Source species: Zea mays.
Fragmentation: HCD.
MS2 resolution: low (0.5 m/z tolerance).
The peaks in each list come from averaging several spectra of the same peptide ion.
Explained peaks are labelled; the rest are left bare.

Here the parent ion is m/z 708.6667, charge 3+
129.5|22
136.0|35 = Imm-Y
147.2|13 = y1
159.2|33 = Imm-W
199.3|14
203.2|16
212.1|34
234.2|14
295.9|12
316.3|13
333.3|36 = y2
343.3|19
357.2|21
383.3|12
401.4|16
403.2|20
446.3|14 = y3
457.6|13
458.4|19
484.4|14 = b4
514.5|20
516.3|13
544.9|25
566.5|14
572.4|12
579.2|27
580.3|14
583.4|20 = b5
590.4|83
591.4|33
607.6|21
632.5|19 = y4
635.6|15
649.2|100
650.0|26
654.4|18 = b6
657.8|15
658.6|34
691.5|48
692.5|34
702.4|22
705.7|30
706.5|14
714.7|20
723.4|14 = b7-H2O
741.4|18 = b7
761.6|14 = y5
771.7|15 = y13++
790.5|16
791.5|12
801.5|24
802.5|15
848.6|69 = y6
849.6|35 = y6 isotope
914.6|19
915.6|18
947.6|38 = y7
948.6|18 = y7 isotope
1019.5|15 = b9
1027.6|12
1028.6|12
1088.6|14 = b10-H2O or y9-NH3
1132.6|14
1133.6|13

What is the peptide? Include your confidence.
{"AM(+15.99)QHVASYDSAVSEWLWK": "very strong, 99%"}

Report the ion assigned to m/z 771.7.
At m/z 771.7 the ion is y13++, which denotes the last 13 residues (ASYDSAVSEWLWK), charge 2+.